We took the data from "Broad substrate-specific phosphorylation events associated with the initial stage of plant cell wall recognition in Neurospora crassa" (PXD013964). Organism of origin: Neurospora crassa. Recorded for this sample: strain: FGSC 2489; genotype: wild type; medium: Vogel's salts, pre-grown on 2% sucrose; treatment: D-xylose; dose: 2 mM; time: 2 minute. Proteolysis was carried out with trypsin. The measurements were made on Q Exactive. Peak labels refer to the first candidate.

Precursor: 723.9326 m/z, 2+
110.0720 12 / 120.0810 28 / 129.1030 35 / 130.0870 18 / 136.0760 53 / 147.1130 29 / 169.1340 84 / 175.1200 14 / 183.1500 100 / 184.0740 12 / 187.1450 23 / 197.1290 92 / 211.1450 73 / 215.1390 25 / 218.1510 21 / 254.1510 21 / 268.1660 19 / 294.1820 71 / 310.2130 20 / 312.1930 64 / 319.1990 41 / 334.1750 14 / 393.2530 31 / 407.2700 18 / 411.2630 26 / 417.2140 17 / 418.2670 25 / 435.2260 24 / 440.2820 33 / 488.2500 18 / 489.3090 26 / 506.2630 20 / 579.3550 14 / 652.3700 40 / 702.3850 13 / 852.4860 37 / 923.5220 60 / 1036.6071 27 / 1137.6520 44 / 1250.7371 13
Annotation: 147.1130 [y1 +K]; 218.1510 [y2 +A]; 319.1990 [y3 +T]; 418.2670 [y4 +V]; 489.3090 [y5 +A]; 652.3700 [y6 +Y]; 852.4860 [y8 +TV]; 923.5220 [y9 +A]; 1036.6071 [y10 +I]; 1137.6520 [y11 +T]; 1250.7371 [y12 +L]; 197.1290 [b2 +VP]; 310.2130 [b3 +L]; 411.2630 [b4 +T]; 129.1030 [y1-H2O]; 130.0870 [y1-NH3]; 393.2530 [b4-H2O]; 169.1340 [a2]; 183.1500 [internal PL-CO]; 187.1450 [internal LT-CO]; 211.1450 [internal PL]; 215.1390 [internal LT]; 294.1820 [internal PLT-H2O]; 312.1930 [internal PLT]; 334.1750 [internal VYA]; 435.2260 [internal ATVY]; 136.0760 [imm. Y]
Leading candidate: VPLTIATVYAVTAK - very high
Formula: C68H115N15O19 | Calculated mass: 1445.8494 Da | Mass error: +0.9 ppm | Backbone bonds with an ion: 11 of 13 | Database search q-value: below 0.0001 | Source protein: Elongation of fatty acids protein (NCU08976, Q7S2Z3)